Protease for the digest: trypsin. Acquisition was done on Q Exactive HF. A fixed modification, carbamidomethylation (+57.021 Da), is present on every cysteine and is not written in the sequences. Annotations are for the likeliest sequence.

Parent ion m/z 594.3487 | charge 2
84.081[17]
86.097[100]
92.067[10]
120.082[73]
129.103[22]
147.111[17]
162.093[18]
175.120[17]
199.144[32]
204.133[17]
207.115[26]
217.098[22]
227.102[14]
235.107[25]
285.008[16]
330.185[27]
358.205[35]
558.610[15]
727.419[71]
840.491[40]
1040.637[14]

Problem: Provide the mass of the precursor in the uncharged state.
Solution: 1186.683 Da, where the mass equals 2 times (m/z − 1.00728).

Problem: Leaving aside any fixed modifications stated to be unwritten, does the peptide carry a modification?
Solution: No modifications to list.

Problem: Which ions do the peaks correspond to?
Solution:
147.11	y1
204.13	y2
727.42	y7
840.49	y8
1040.64	y10
235.11	b2
129.10	y1-H2O
217.10	b2-H2O
330.19	b3-H2O
207.12	a2
84.08	immonium K-NH3
86.10	immonium L/I
120.08	immonium F

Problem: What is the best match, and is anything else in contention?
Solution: {"FSLIGRPNVGK": 0.99}

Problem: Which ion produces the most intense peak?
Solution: m/z: 86.097 | Ion: immonium L/I | Description: the immonium ion of leucine or isoleucine

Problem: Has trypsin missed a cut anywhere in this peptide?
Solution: No.

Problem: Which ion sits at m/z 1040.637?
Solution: The identity of the m/z 1040.637 peak is y10: the last 10 residues (SLIGRPNVGK), charge 1+.